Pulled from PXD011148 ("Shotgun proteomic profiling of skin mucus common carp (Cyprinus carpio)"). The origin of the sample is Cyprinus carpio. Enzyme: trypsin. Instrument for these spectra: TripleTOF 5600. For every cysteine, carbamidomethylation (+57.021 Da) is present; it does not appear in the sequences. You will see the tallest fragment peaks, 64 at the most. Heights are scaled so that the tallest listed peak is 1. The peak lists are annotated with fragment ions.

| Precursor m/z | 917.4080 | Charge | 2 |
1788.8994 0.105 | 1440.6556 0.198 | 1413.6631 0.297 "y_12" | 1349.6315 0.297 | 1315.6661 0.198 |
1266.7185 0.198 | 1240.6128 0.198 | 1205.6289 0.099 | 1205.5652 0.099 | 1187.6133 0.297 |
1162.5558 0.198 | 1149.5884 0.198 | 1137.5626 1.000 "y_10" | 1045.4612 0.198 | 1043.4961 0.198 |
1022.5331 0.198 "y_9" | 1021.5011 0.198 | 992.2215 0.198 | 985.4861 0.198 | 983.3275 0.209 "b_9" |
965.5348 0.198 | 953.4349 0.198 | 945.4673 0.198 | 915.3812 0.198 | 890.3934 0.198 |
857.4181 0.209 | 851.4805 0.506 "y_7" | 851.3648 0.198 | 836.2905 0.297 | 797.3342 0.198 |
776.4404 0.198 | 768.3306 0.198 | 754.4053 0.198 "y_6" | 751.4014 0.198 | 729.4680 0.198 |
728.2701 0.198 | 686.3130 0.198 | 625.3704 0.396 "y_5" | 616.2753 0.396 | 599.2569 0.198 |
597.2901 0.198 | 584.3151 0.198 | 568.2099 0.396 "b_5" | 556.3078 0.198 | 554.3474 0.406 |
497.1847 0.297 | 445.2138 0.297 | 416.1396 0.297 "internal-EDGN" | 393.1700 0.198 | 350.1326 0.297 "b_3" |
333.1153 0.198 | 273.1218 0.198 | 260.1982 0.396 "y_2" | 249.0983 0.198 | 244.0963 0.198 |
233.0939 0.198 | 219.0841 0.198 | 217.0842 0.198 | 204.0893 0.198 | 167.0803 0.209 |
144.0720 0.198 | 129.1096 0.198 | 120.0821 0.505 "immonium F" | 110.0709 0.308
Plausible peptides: {"FSDAM(ox)EDGNPEAFFKL": "99%"}
Chemical formula: C82H116N18O28S
Calculated mass: 1832.7927 Da
Explained intensity: 30%
Backbone bonds with an ion: 9 of 15
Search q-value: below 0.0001
Neutral mass: 1832.801 Da